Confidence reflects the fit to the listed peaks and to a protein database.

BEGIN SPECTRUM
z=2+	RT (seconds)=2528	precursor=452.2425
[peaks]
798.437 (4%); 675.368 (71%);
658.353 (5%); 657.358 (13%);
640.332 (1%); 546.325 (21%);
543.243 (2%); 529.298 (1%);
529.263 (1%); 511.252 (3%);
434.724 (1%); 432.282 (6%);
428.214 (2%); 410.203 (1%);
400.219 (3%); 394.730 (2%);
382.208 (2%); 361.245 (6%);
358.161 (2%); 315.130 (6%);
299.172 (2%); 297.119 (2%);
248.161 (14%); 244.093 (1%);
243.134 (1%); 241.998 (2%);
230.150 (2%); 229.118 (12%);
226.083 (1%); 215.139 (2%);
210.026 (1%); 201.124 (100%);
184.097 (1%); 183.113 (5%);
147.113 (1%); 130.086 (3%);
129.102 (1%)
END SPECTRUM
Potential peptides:
1. DLENALTK (confident)
Modified residues: none | Molecular formula: C38H66N10O15 | Calculated mass: 902.4709 Da | Mass error: -0.5 ppm | Intensity explained: 91% | Bond coverage: 7 of 7 | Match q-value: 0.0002 | Protein match: Nucleoid-associated protein cbdbA562 (cbdbA562, A0A916KM14) | Measured neutral mass: 902.470 Da | Residues whose order the peaks leave open: none
Assigned peaks:
a2	201.124
y6	675.368
y5	546.325
y2	248.161
y6-H2O	657.358
b2	229.118
internal ENA	315.130
y4	432.282
y3	361.245
y1-NH3	130.086
internal NALT	400.219
internal ENA-H2O	297.119
internal LENA	428.214
y2-H2O	230.150
y7(2+)	394.730
internal NAL	299.172
b5	543.243
internal LT	215.139
b3	358.161
y5-NH3	529.298
y1-H2O	129.102
internal LE	243.134
y1	147.113
internal EN	244.093
internal EN-H2O	226.083

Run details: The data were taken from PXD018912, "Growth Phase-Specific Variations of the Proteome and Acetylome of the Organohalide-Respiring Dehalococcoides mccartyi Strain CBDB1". The sample originates from Dehalococcoides mccartyi CBDB1. Recorded for this sample: strain: CBDB1; material: cells; medium: carbonate-buffered synthetic medium with acetate, hydrogen and 1,2,3-trichlorobenzene. Protease used: trypsin.